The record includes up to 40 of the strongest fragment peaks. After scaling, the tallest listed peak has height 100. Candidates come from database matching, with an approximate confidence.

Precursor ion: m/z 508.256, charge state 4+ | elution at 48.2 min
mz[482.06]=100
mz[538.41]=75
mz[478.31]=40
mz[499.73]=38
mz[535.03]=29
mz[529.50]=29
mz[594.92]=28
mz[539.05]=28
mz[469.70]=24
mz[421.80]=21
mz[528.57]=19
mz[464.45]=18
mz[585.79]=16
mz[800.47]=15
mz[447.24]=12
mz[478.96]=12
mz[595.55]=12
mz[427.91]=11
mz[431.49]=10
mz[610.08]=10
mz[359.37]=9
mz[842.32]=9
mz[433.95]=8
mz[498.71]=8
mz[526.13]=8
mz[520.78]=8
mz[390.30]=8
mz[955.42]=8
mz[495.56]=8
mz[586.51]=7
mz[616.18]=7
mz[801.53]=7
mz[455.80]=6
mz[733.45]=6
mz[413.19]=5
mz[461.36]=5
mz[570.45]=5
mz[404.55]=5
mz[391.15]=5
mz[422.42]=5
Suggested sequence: ANDHFEQLLTKYPNSPR, 99%
Modifications: none
Molecular formula: C90H136N26O28
Calculated monoisotopic mass: 2029.0017 Da
Intensity explained: 54%
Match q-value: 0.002
Stretches of unproven order: A1-Q7, P13-R17
Annotation: 570.45 = y5; 733.45 = y6; 431.49 = y7^2+; 482.06 = y8^2+; 538.41 = y9^2+; 594.92 = y10^2+; 842.32 = b7; 421.80 = b7^2+; 955.42 = b8; 478.31 = b8^2+; 535.03 = b9^2+; 529.50 = y9-18^2+; 359.37 = y3 or y9^3+

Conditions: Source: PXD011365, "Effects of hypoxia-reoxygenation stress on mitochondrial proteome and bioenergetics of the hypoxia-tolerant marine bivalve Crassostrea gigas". Source species: Magallana gigas. Experimental condition: material: gill mitochondria. Cleaved with trypsin. Peptides were fragmented with CID. Fragment m/z values are accurate only to about 0.5.